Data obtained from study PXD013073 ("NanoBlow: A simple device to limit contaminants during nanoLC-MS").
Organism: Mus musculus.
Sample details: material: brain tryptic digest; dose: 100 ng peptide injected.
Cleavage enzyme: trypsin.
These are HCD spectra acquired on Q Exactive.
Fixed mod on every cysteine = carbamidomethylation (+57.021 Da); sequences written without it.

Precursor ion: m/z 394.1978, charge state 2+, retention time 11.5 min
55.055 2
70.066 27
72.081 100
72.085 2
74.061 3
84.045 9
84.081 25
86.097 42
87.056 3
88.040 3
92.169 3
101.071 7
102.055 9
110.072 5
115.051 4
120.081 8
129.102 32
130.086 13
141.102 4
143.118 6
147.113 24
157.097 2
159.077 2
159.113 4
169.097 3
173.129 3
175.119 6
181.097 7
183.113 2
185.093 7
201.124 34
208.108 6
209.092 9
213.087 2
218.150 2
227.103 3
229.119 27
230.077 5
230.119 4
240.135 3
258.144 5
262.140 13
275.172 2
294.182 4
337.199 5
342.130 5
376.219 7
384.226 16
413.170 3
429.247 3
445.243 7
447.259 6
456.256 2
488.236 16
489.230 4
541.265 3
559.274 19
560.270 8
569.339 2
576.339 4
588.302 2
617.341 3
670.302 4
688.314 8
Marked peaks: 147.113 = y1, 262.140 = y2, 488.236 = y4, 559.274 = y5, 688.314 = y6, 229.119 = b2, 129.102 = y1-H2O, 130.086 = y1-NH3, 541.265 = y5-H2O, 670.302 = y6-H2O, 201.124 = a2, 141.102 = internal AP-CO, 169.097 = internal AP, 209.092 = internal PE-H2O, 227.103 = internal PE, 342.130 = internal PED, 413.170 = internal APED, 70.066 = imm(P), 72.081 = imm(V), 84.045 = imm(E-H2O), 84.081 = imm(K-NH3), 88.040 = imm(D), 102.055 = imm(E)
Leading candidate: VEAPEDK, 98%
Precursor mass error: +6.5 ppm; Bond coverage: 5 of 6; Protein match: Heat shock 70 kDa protein 4L (Hspa4l, P48722); Location: 793-799; Taxon: Mus musculus; Order not shown by the fragments: P4-E5